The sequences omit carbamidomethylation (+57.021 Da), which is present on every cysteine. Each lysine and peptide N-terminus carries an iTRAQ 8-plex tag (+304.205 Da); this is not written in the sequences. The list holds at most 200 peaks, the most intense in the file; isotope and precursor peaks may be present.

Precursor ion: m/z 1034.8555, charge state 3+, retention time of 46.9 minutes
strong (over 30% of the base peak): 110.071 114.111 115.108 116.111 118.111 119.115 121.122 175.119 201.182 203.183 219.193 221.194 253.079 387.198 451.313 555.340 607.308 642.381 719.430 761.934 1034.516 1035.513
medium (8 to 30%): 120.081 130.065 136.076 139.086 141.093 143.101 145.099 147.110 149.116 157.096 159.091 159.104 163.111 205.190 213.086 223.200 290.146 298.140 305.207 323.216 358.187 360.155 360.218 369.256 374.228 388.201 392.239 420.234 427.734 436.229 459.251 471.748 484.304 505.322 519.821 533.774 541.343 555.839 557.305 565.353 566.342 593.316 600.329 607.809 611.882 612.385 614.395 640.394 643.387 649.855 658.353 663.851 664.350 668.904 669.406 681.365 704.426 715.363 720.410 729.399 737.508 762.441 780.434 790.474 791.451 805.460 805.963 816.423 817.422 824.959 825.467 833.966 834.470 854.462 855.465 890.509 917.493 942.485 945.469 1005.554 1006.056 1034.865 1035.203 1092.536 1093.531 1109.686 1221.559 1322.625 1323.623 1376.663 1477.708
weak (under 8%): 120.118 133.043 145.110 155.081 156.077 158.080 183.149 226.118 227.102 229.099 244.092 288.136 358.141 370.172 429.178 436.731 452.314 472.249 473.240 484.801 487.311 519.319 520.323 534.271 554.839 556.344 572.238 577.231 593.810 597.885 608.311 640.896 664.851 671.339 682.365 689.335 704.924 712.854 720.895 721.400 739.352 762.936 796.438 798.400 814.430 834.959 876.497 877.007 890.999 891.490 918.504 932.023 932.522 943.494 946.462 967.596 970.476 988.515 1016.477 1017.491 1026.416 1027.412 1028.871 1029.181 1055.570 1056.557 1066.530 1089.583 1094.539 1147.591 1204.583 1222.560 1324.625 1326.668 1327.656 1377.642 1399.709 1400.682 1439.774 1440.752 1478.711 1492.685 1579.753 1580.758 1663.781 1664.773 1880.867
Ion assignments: 451.313 y1 +K, 566.342 y2 +D, 681.365 y3 +D, 780.434 y4 +V, 917.493 y5 +H, 459.251 y5^2, 988.515 y6 +A, 1089.583 y7 +T, 1204.583 y8 +D, 1376.663 y10 +GD, 1477.708 y11 +T, 739.352 y11^2, 1663.781 y12 +W, 945.469 y14^2 +IL, 392.239 b1 +S, 505.322 b2 +L, 642.381 b3 +H, 854.462 b5 +PD, 427.734 b5^2, 1066.530 b7 +PD, 533.774 b7^2, 607.308 b8^2 +F, 1326.668 b9 +I, 663.851 b9^2, 1439.774 b10 +L, 593.810 y8-H2O^2, 487.311 b2-H2O, 614.395 a3, 1029.181 precursor-NH3^3, 360.155 internal-PDF, 110.071 imm. H, 159.091 imm. W, 114.111 tag reporter, 115.108 tag reporter, 116.111 tag reporter, 118.111 tag reporter, 119.115 tag reporter, 120.118 tag reporter, 121.122 tag reporter, 452.314 y1 isotope, 534.271 b7^2 isotope, 607.809 b8^2 isotope, 608.311 b8^2 2nd isotope, 643.387 b3 isotope, 664.350 b9^2 isotope, 664.851 b9^2 2nd isotope, 682.365 y3 isotope, 855.465 b5 isotope, 918.504 y5 isotope, 1478.711 y11 isotope, 1664.773 y12 isotope
Candidates:
1. SLHPDPDFILWTGDDTAHVDDK 0.99
Chemical formula: C125[13C]14H208N34[15N]2O44
Monoisotopic mass: 3101.5556 Da
Backbone bonds with an ion: 18 of 21
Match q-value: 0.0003
Source protein: Putative acid sphingomyelinase-like phosphodiesterase 3b (C7M84_006065, A0A3R7QRD7)
Protein positions: 40-61
Neutral mass: 3101.545 Da
Residues the ladder does not order: P4-D5, P6-D7, G13-D14

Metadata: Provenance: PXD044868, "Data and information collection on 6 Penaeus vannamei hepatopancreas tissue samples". The analysed material came from Penaeus vannamei. Sample details: material: hepatopancreas; treatment: white spot syndrome virus infection; time: 12 h post infection. Protease: trypsin. The data come from Q Exactive HF.